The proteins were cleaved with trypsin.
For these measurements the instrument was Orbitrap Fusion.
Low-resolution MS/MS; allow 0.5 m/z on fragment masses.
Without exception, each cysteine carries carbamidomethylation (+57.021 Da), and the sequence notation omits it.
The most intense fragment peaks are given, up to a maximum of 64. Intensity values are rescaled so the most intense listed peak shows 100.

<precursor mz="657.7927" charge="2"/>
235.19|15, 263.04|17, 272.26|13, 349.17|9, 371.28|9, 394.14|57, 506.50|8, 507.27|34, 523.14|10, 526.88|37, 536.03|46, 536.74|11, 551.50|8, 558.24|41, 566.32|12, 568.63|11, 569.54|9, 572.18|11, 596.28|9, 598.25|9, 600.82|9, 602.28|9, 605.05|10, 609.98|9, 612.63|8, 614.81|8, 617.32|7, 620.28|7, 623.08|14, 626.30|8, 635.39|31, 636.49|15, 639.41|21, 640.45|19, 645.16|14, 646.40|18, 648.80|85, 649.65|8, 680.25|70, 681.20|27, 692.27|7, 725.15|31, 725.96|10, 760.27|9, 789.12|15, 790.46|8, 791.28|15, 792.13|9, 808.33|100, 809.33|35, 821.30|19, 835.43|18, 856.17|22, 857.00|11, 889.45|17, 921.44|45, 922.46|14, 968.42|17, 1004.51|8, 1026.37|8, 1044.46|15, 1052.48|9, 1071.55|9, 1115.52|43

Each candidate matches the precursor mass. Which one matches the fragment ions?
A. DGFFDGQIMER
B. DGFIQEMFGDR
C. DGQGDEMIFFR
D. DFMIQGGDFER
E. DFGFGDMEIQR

Which one? D, DFMIQGGDFER.

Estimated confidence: near certain, 99%
Explained peaks:
  566.32 y4
  680.25 y6
  808.33 y7
  921.44 y8
  1052.48 y9
  526.88 y9 2+
  263.04 b2
  394.14 b3
  507.27 b4
  635.39 b5
  692.27 b6
  790.46 y7-H2O
  791.28 y7-NH3
  617.32 b5-H2O
  235.19 a2
  648.80 p-H2O 2+
  636.49 b5 13C
  681.20 y6 13C
  792.13 y7-NH3 13C
  809.33 y7 13C
  922.46 y8 13C